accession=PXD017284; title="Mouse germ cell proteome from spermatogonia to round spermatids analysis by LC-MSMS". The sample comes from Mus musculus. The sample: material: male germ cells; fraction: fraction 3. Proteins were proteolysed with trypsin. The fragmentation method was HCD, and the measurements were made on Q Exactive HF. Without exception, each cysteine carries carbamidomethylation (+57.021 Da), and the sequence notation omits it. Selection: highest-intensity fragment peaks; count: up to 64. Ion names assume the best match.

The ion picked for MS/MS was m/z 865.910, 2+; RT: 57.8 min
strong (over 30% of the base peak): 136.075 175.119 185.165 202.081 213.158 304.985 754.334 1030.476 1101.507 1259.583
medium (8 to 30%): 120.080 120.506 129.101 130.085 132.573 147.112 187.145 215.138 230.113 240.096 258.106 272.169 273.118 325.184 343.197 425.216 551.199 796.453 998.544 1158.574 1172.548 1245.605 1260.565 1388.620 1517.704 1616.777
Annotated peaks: imm(Y) = 136.075, y1 = 175.119, a2 = 187.145, b2 = 215.138, int TQ = 230.113, int QE-H2O = 240.096, int QE = 258.106, b3-H2O = 325.184, b3 = 343.197, y3 = 425.216, y6 = 754.334, y8 = 1030.476, y9 = 1101.507, y10 = 1172.548, y11 = 1259.583, y12 = 1388.620
Rank 1: LTQESAAYIAEEYSR
Chance of being right: 99%
Modifications: none
Elemental formula: C75H115N19O28
Theoretical neutral mass: 1729.8159 Da
Intensity explained: 50%
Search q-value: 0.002
Taxon: Mus musculus
Specificity: one end was not made by the enzyme
Order taken from the database: L1-T2, Y8-I9, A10-E12, Y13-S14